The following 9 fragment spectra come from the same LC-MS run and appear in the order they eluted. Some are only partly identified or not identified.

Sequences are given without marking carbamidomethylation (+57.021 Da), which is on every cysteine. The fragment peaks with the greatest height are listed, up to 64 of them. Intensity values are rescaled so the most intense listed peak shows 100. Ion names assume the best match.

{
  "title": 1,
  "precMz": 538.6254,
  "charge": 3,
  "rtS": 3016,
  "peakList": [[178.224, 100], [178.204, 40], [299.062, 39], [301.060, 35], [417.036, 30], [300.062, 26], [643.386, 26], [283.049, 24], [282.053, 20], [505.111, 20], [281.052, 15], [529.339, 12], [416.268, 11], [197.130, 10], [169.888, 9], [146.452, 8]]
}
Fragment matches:
ion	m/z
y3 +QLR	416.268
y4 +L	529.339
y5 +N	643.386
Proposed peptides:
1. QK[+114.0429]QLEETNLQLR (90%)
Molecular formula: C67H116N22O24

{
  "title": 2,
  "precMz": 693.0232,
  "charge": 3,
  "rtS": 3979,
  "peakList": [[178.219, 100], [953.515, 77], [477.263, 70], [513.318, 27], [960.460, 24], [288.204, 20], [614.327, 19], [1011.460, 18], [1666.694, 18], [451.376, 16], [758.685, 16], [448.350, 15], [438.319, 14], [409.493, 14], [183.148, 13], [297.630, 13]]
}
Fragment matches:
ion	m/z
y2 +LR	288.204
y5 +NPD	614.327
y7 +PK[+114.0429]	953.515
y7(2+)	477.263
b9	1011.460
a2	183.148
Proposed peptides:
1. PLENLEEEGLPK[+114.0429]NPDLR (90%)
Molecular formula: C89H145N25O32

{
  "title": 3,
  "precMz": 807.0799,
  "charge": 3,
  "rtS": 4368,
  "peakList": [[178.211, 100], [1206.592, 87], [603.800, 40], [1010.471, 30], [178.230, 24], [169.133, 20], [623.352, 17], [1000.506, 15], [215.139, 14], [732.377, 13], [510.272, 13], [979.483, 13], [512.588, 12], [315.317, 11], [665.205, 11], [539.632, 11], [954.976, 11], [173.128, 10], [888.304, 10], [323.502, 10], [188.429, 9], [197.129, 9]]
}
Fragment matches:
ion	m/z
y6	732.377
y8 +YD	1010.471
y10 +PV	1206.592
y10(2+)	603.800
a2	215.139
Proposed peptides:
1. EITEGK[+114.0429]TVQIPVYDFVSHSR (60%)

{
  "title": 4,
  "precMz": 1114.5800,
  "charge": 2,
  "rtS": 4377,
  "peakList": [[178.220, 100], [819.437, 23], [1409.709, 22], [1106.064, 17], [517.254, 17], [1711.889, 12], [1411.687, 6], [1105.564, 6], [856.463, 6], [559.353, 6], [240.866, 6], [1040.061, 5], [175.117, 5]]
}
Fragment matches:
ion	m/z
y1 +R	175.117
y5	559.353
y7 +ME	819.437
y14	1711.889
y14(2+)	856.463
b4	517.254
b11	1409.709
parent-18(2+)	1105.564
parent-17(2+)	1106.064
Proposed peptides:
1. VTCRPPK[+114.0429]EVIDMELSALR (60%)

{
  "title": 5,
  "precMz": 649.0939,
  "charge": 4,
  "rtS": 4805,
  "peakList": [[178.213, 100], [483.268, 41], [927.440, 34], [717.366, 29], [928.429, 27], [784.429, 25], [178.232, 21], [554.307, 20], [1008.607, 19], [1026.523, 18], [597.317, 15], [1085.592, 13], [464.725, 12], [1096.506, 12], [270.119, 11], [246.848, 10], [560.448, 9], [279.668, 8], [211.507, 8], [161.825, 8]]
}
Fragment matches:
ion	m/z
y4	483.268
y5 +A	554.307
y8 +VK[+114.0429]L	1008.607
y13(2+)	784.429
b6	597.317
b10	927.440
Proposed peptides:
1. AFHGLAGGTDVPFSEVVK[+114.0429]LAPNPR (90%)
Molecular formula: C117H181N33O34

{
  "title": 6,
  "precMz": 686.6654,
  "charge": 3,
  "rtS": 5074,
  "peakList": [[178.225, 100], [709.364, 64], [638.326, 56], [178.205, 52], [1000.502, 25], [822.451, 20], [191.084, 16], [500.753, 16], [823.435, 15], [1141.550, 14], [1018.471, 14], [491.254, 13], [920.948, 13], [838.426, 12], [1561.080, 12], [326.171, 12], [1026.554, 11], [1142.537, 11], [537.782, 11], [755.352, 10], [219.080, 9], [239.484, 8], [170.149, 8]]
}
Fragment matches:
ion	m/z
y4	491.254
y5 +F	638.326
y6 +A	709.364
y7 +L	822.451
y9 +GF	1026.554
y10 +D	1141.550
b2 +MS	219.080
a2	191.084
int. PLD	326.171
Proposed peptides:
1. MSPLDMK[+114.0429]DGFLAFQTSR (90%)
Molecular formula: C89H140N24O28S2

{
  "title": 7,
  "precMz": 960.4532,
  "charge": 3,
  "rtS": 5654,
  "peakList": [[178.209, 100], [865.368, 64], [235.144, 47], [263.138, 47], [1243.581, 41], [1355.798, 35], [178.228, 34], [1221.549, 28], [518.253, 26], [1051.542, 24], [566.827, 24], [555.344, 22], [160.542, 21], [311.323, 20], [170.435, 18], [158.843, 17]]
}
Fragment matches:
ion	m/z
y4	518.253
y7 +SME	865.368
y10 +DQI	1221.549
y19(2+)	1243.581
b2 +VY	263.138
a2	235.144
Proposed peptides:
1. VYMPCLYVYNK[+114.0429]IDQISMEEVDR (60%)

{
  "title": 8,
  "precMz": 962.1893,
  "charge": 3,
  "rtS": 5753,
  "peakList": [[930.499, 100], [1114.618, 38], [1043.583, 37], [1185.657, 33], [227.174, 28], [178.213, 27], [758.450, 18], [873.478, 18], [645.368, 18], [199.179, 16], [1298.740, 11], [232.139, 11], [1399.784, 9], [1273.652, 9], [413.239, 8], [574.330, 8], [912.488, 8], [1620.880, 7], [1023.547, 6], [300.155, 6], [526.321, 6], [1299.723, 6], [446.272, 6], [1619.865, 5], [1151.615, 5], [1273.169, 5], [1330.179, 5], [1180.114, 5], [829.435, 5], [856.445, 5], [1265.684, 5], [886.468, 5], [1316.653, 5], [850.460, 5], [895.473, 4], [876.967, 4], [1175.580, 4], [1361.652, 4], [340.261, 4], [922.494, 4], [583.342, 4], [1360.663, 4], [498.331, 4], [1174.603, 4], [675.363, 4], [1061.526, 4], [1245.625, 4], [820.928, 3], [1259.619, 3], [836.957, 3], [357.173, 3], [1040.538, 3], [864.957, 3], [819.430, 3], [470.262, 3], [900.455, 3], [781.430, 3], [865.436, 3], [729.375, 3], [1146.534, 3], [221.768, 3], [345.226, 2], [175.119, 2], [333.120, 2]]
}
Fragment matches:
ion	m/z
y1 +R	175.119
y2 +G	232.139
y3 +L	345.226
y4 +T	446.272
y5 +Q	574.330
y6 +A	645.368
y7 +L	758.450
y8 +D	873.478
y9 +G	930.499
y10 +L	1043.583
y11 +A	1114.618
y12 +A	1185.657
y13 +L	1298.740
y14 +T	1399.784
y16 +GY	1619.865
y21(2+)	1151.615
y22(2+) +G	1180.114
b2 +IL	227.174
b3 +L	340.261
b5 +GE	526.321
b6 +G	583.342
b10	1023.547
b11 +K[+114.0429]	1265.684
b15(2+)	850.460
y8-17	856.445
y9-18	912.488
y17-18(2+)	922.494
b16-18(2+)	876.967
a2	199.179
a5	498.331
int. LGE	300.155
int. LLGE	413.239
y16 iso1	1620.880
Proposed peptides:
1. ILLGEGPTNQK[+114.0429]GYTLAALGDLAQTLGR (99%)
Molecular formula: C126H210N36O41

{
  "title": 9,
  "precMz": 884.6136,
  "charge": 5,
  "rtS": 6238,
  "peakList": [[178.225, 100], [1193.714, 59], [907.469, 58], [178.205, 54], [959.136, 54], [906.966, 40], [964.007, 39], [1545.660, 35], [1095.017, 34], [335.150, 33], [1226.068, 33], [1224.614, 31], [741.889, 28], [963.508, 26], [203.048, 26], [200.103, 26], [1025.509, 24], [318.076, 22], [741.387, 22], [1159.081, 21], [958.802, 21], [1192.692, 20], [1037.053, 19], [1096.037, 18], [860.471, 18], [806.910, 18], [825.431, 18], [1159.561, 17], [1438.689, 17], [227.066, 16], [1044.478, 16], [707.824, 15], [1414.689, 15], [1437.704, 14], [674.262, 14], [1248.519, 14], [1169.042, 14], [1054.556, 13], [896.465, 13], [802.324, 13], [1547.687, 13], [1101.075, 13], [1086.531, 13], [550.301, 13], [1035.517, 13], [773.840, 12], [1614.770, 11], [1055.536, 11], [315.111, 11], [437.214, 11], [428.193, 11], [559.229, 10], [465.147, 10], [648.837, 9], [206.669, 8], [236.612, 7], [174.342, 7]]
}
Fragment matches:
ion	m/z
y2 +CR	335.150
y7	860.471
y9 +GH	1054.556
y12(2+) +GQK[+114.0429]	741.387
y13(2+) +M	806.910
y15(2+) +SL	906.966
y16(2+) +I	963.508
y17(2+) +F	1037.053
y18(2+) +Q	1101.075
y24(2+)	1437.704
y24(3+)	958.802
b2 +AQ	200.103
b14	1545.660
int. PCG	315.111
int. PCGIMD	674.262
y12(2+) iso1	741.889
y15(2+) iso1	907.469
y24(3+) iso1	959.136
y16(2+) iso1	964.007
Proposed peptides:
1. AQVCQQAEHSFAGMPCGIMDQFISLMGQK[+114.0429]GHALLIDCR (90%)
Molecular formula: C186H296N56O57S6

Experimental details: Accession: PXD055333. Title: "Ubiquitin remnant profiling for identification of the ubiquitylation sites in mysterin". Organism: Homo sapiens. The sample: strain: HEK293T; material: cells; genotype: mysterin RING finger and RZ finger mutant (H4014N/H4509A) overexpression; extract: K-ε-GG ubiquitin remnant peptide enrichment. Proteins were proteolysed with trypsin. The mass spectrometer used was Orbitrap Fusion Lumos, with HCD as the fragmentation method.